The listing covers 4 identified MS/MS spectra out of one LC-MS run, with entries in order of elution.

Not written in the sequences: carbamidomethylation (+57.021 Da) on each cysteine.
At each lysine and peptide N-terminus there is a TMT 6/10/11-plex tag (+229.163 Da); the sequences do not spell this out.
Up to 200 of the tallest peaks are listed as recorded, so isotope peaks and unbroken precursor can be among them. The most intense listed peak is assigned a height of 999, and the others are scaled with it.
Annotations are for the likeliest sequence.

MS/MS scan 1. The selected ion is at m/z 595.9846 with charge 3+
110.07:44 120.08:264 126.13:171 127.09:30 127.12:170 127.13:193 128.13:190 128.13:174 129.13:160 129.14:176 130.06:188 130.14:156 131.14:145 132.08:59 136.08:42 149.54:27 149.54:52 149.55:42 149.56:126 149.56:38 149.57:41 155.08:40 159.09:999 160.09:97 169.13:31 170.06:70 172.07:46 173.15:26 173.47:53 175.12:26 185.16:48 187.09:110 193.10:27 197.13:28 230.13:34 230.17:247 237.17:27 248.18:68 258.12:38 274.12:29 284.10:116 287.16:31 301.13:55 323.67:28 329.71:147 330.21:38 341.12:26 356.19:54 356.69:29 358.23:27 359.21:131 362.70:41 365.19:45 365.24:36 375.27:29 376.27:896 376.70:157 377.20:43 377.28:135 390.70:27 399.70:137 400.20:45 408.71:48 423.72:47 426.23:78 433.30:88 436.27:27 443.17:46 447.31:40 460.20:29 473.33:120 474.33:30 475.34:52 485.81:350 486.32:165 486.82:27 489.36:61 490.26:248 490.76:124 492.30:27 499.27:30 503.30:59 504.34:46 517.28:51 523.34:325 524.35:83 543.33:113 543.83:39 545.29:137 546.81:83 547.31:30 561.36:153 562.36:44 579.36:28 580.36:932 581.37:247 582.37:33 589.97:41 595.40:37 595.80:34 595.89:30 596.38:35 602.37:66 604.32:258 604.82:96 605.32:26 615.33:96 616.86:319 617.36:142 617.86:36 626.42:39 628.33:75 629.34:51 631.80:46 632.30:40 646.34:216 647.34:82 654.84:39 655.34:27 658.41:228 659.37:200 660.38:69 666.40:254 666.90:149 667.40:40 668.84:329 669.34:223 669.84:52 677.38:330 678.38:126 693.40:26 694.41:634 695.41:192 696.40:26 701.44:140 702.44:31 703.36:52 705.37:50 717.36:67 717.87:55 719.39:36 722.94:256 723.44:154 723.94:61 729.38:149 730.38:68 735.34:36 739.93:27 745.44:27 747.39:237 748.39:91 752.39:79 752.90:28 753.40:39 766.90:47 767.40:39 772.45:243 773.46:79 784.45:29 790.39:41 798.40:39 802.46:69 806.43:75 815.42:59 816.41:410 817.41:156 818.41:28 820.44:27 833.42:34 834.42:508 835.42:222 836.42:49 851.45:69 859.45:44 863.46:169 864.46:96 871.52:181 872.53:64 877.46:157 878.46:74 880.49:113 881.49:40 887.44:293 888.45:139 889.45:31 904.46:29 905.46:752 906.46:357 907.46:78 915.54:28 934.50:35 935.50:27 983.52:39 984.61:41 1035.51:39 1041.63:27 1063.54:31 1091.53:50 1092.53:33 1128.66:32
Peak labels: y1 +K 376.27; y2 +F 523.34; y3 +G 580.36; y4 +N 694.41; y5 +W 880.49; b1 +E 359.21; b2 +W 545.29; b3 +T 646.34; b4 +T 747.39; b5 +S 834.42; b6 +A 905.46; b7 +W 1091.53; y4-NH3 677.38; y5-NH3 863.46; y6-NH3 934.50; b3-H2O 628.33; b4-H2O 729.38; b5-H2O 816.41; b6-H2O 887.44; a4 719.39; a5 806.43; a6 877.46; a7 1063.54; p-NH3+++ 589.97; internal-NG 172.07; internal-AW-CO 230.13; internal-AW 258.12; internal-WN 301.13; imm. F 120.08; imm. W 159.09; intact tag 230.17; reporter ion 126.13; reporter ion 127.12; reporter ion 127.13; reporter ion 128.13; reporter ion 128.13; reporter ion 129.13; reporter ion 129.14; reporter ion 130.14; reporter ion 131.14; imm. W 13C 160.09; y1 13C 377.28; y2 13C 524.35; y3 13C 581.37; y3 13C2 582.37; b3 13C 647.34; y4-NH3 13C 678.38; y4 13C 695.41; b4-H2O 13C 730.38; b4 13C 748.39; b5-H2O 13C 817.41; b5-H2O 13C2 818.41; b5 13C 835.42; b5 13C2 836.42; y5-NH3 13C 864.46; a6 13C 878.46; y5 13C 881.49; b6-H2O 13C 888.45; b6-H2O 13C2 889.45; b6 13C 906.46; b6 13C2 907.46; y6-NH3 13C 935.50
ID: EWTTSAWNGFK with an M+1 precursor
P(correct): 99%

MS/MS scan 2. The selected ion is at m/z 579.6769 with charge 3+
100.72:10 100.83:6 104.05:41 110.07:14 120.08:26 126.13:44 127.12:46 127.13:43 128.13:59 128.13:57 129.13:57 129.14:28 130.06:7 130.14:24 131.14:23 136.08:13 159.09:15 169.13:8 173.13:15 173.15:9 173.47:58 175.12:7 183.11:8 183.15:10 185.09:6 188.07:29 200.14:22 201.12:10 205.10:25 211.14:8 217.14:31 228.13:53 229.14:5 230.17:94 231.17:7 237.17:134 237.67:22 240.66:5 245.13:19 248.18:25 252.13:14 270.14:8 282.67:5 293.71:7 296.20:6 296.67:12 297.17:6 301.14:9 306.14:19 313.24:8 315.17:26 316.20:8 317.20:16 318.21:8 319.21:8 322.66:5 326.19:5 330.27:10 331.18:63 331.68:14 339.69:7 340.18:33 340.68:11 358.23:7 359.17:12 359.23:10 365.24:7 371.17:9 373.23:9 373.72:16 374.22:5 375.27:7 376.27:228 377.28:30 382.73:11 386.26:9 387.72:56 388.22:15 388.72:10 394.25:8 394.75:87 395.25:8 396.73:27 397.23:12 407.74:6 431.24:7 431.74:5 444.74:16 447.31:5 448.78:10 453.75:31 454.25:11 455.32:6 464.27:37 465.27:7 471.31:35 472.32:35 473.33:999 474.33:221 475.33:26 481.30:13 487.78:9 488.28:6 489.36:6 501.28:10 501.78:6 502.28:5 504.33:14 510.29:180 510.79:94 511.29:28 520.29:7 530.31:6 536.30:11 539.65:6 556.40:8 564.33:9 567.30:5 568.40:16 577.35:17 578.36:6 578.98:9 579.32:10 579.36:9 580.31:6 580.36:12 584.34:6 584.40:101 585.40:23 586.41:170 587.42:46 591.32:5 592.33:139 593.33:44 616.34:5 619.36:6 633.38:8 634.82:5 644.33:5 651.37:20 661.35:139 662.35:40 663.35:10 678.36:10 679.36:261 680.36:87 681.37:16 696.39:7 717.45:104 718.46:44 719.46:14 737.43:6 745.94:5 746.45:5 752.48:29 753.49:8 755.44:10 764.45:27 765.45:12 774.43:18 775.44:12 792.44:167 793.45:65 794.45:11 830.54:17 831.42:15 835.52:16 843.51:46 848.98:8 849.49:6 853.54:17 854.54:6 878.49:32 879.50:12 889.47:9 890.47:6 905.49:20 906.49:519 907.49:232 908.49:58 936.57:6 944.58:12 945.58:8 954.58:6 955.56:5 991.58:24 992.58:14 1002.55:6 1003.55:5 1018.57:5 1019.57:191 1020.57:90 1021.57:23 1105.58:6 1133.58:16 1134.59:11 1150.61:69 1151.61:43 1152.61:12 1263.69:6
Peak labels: y1 +K 376.27; y2 +P 473.33; y2++ 237.17; y3 +L 586.41; y3++ 293.71; y4 +M 717.45; y4++ 359.23; y5 +L 830.54; y6 +N 944.58; b1 +S 317.20; b2 +F 464.27; b3 +Q 592.33; b4 +S 679.36; b5 +L 792.44; b6 +N 906.49; b7 +L 1019.57; b8 +M 1150.61; b9 +L 1263.69; y2-H2O 455.32; y3-H2O 568.40; b4-H2O 661.35; b5-H2O 774.43; b7-NH3 1002.55; b8-NH3 1133.58; a3 564.33; a4 651.37; a5 764.45; a6 878.49; a7 991.58; internal-SL-CO 173.13; internal-SL-H2O 183.11; internal-LP-CO 183.15; internal-LN-CO 200.14; internal-SL 201.12; internal-LP 211.14; internal-LM-CO 217.14; internal-LN 228.13; internal-LM 245.13; internal-SLN 315.17; internal-NLM 359.17; imm. M 104.05; imm. F 120.08; intact tag 230.17; reporter ion 126.13; reporter ion 127.12; reporter ion 127.13; reporter ion 128.13; reporter ion 128.13; reporter ion 129.13; reporter ion 129.14; reporter ion 130.14; reporter ion 131.14; internal-LN 13C 229.14; intact tag 13C 231.17; y2++ 13C 237.67; y1 13C 377.28; b2 13C 465.27; y2 13C 474.33; y2 13C2 475.33; y3 13C 587.42; b3 13C 593.33; b4-H2O 13C 662.35; b4-H2O 13C2 663.35; b4 13C 680.36; b4 13C2 681.37; y4 13C 718.46; y4 13C2 719.46; a5 13C 765.45; b5-H2O 13C 775.44; b5 13C 793.45; b5 13C2 794.45; a6 13C 879.50; b6 13C 907.49; b6 13C2 908.49; y6 13C 945.58; a7 13C 992.58; b7-NH3 13C 1003.55; b7 13C 1020.57; b7 13C2 1021.57; b8-NH3 13C 1134.59; b8 13C 1151.61; b8 13C2 1152.61
ID: SFQSLNLMLPK with an M+1 precursor
P(correct): 99%

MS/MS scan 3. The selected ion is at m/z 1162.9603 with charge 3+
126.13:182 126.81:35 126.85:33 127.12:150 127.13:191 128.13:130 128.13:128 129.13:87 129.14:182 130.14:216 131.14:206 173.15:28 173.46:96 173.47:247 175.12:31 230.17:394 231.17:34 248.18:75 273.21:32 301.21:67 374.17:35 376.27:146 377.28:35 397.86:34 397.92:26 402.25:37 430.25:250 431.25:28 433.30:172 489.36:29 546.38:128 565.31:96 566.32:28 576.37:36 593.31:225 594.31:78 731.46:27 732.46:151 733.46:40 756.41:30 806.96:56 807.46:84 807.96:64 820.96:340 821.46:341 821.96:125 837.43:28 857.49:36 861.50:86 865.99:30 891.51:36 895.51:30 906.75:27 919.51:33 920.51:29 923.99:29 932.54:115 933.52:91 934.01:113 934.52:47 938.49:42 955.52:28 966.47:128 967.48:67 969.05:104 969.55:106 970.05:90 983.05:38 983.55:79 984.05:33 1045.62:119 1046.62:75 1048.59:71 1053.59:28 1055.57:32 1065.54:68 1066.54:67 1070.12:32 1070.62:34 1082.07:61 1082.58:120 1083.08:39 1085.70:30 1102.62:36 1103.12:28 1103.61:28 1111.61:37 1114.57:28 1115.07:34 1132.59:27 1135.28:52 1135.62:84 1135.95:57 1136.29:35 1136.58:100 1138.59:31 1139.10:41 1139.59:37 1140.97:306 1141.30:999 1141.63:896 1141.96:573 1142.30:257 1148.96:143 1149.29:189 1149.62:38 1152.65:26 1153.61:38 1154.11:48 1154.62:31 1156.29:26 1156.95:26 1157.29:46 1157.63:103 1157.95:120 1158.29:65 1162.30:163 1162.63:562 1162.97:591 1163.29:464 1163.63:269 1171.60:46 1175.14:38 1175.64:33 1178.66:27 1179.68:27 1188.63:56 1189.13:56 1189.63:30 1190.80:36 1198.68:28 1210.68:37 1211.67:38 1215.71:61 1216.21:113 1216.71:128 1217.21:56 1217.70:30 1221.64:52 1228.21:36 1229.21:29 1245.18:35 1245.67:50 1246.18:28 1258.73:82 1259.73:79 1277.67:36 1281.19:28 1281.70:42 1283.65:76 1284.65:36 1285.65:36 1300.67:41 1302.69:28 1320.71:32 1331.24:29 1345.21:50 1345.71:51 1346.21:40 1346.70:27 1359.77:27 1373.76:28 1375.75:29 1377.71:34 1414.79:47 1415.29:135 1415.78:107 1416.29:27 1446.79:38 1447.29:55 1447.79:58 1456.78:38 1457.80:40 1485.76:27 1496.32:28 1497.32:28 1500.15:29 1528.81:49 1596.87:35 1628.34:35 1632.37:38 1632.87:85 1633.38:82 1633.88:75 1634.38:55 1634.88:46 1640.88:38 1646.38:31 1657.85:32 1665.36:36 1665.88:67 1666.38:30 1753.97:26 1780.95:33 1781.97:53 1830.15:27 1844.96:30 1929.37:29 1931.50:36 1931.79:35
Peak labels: y1 +K 376.27; y2 +G 433.30; y3 +L 546.38; y4 +W 732.46; y5 +E 861.50; y6 +A 932.54; y7 +L 1045.62; y9 +NV 1258.73; y10 +D 1373.76; y14 1844.96; y16++ +FK 1175.14; y17++ +A 1210.68; y21++ 1446.79; b1 +A 301.21; b2 +E 430.25; b3 +Y 593.31; b5 +PF 837.43; b6 +E 966.47; b7 +V 1065.54; b8 +A 1136.58; b9 +F 1283.65; b10++ +K 820.96; b12++ +PQ 933.52; b13++ +V 983.05; y21-CH4SO++ 1414.79; a1 273.21; a2 402.25; a3 565.31; p-CH4SO+++ 1140.97; p-H2O+++ 1156.29; p+++ 1162.30; internal-PFE 374.17; internal-AFK 576.37; intact tag 230.17; reporter ion 126.13; reporter ion 127.12; reporter ion 127.13; reporter ion 128.13; reporter ion 128.13; reporter ion 129.13; reporter ion 129.14; reporter ion 130.14; reporter ion 131.14; intact tag 13C 231.17; y1 13C 377.28; b2 13C 431.25; a3 13C 566.32; b3 13C 594.31; y4 13C 733.46; b10++ 13C 821.46; b10++ 13C2 821.96; b6 13C 967.48; b13++ 13C 983.55; b13++ 13C2 984.05; y7 13C 1046.62; b7 13C 1066.54; p-CH4SO+++ 13C 1141.30; p-CH4SO+++ 13C2 1141.63; p-CH4SO+++ 13C3 1141.96; p+++ 13C 1162.63; p+++ 13C2 1162.97; p+++ 13C3 1163.29; y16++ 13C 1175.64; y9 13C 1259.73; b9 13C 1284.65; y21-CH4SO++ 13C 1415.29; y21-CH4SO++ 13C2 1415.78; y21-CH4SO++ 13C3 1416.29; y21++ 13C 1447.29; y21++ 13C2 1447.79
ID: AEYPFEVAFKPQVM[Oxidation]DNVLAEWLGK with an M+2 precursor
P(correct): 85%
Runners-up: AEYPFEVAFKPQ[Deamidated]VM[Oxidation]DNVLAEWLGK with an M+1 precursor (15%)
A deamidated peptide is hard to tell from a heavier isotope of the unmodified one.

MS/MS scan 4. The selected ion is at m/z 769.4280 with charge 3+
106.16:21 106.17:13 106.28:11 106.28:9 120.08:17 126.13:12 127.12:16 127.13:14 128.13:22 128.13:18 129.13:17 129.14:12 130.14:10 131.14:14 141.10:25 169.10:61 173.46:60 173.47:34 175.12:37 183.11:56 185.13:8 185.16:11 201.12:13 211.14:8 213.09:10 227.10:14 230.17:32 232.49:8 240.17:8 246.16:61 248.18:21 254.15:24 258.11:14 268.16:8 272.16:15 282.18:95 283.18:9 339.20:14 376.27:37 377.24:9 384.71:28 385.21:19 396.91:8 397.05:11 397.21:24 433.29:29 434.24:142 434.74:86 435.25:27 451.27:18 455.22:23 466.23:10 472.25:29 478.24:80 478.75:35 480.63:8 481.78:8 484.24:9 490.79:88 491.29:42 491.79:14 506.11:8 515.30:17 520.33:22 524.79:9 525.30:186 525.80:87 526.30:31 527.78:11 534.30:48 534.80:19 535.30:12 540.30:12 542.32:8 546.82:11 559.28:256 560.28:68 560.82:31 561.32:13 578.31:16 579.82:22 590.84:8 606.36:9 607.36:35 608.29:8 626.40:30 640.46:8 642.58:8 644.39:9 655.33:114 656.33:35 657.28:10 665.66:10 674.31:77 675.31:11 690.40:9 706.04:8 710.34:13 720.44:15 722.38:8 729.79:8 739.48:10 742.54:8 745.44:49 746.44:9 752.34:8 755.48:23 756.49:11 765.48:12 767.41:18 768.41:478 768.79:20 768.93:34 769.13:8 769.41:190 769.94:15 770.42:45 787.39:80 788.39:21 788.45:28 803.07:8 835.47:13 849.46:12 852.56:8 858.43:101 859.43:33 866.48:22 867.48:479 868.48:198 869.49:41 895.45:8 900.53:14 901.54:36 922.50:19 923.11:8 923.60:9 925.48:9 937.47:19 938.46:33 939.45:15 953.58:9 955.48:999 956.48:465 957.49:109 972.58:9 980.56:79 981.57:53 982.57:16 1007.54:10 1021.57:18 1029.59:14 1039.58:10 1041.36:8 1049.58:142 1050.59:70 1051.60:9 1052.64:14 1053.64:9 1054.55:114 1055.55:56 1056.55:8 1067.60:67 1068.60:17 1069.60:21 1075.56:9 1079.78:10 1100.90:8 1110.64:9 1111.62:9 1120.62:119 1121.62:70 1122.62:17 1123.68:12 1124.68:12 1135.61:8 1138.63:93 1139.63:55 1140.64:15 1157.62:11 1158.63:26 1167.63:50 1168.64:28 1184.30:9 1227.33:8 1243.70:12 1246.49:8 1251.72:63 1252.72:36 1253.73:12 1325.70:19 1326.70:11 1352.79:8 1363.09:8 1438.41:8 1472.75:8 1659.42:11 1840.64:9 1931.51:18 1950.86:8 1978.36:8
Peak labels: y1 +R 175.12; y2 +A 246.16; y4 +PE 472.25; y5 +S 559.28; y6 +D 674.31; y7 +L 787.39; y8 +A 858.43; y9 +P 955.48; y9++ 478.24; y10 +V 1054.55; y10++ 527.78; y11 +L 1167.63; y13 +SA 1325.70; b1 +F 377.24; b2 +Y 540.30; b3 +D 655.33; b5 +IV 867.48; b6 +L 980.56; b7 +S 1067.60; b8 +A 1138.63; b9 +L 1251.72; y4-NH3 455.22; y6-NH3 657.28; y9-H2O 937.47; y9-NH3 938.46; b7-H2O 1049.58; b8-H2O 1120.62; a8 1110.64; internal-PA-CO 141.10; internal-PA 169.10; internal-LS-H2O 183.11; internal-AL 185.13; internal-LS 201.12; internal-PE 227.10; internal-LSA-H2O 254.15; internal-VPA 268.16; internal-LSA 272.16; internal-PAL 282.18; internal-PALD 397.21; internal-PALDS 484.24; imm. F 120.08; intact tag 230.17; reporter ion 126.13; reporter ion 127.12; reporter ion 127.13; reporter ion 128.13; reporter ion 128.13; reporter ion 129.13; reporter ion 129.14; reporter ion 130.14; reporter ion 131.14; internal-PAL 13C 283.18; y9++ 13C 478.75; y5 13C 560.28; b3 13C 656.33; y6 13C 675.31; y7 13C 788.39; y8 13C 859.43; b5 13C 868.48; b5 13C2 869.49; y9-NH3 13C 939.45; y9 13C 956.48; y9 13C2 957.49; b6 13C 981.57; b6 13C2 982.57; b7-H2O 13C 1050.59; y10 13C 1055.55; y10 13C2 1056.55; b7 13C 1068.60; b7 13C2 1069.60; b8-H2O 13C 1121.62; b8-H2O 13C2 1122.62; b8 13C 1139.63; b8 13C2 1140.64; y11 13C 1168.64; b9 13C 1252.72; b9 13C2 1253.73; y13 13C 1326.70
ID: FYDIVLSALVPALDSPEAR with an M+1 precursor
P(correct): 99%

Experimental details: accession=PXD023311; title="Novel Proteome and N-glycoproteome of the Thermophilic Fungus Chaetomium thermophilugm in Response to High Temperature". The sample originates from Thermochaetoides thermophila. Sample conditions: strain: CGMCC 3.17990; material: mycelium; medium: CCM medium; time: 3 days growth; temperature: 30, 50 and 55 °C mixed in one TMT set; fraction: 16. The digestion used trypsin. Setup: Q Exactive Plus, HCD.